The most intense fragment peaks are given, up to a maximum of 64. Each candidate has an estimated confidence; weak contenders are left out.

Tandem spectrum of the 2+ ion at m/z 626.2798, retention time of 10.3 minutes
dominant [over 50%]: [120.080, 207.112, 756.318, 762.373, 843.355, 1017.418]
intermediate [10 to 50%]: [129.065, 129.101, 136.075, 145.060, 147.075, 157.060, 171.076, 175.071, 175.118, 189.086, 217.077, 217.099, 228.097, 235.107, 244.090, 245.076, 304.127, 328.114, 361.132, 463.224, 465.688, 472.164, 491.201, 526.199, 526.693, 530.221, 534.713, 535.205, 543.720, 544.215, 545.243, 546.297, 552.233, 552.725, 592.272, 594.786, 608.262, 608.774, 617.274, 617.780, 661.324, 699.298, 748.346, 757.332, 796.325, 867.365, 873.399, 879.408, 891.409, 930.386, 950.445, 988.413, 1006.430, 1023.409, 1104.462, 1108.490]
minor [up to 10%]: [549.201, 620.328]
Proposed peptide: GSTDETDGSQVR [fairly confident]
Elemental formula: C47H78N16O24 | Monoisotopic mass: 1250.5375 Da | Mass error: +6.0 ppm | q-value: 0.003 | Protein's organism: Caenorhabditis elegans | Neutral mass: 1250.545 Da | Residues the ladder does not order: G1-S2, G8-V11
Peak identities: 145.060 is b(2), 175.118 is y(1), 228.097 is b(3)-H2O, 361.132 is b(4), 472.164 is b(5)-H2O, 545.243 is y(10)-H2O 2+, 546.297 is y(5), 617.274 is precursor-H2O 2+, 617.780 is precursor-H2O 2+ isotope, 661.324 is y(6), 762.373 is y(7), 873.399 is y(8)-H2O, 891.409 is y(8), 1006.430 is y(9)

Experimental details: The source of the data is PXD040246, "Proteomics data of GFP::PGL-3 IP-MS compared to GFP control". The origin of the sample is Caenorhabditis elegans. Conditions of this sample: material: embryos; treatment: heat stress (26 °C); extract: GFP-Trap immunoprecipitation. The proteins were cleaved with trypsin. Acquired on Orbitrap Exploris 480 with HCD.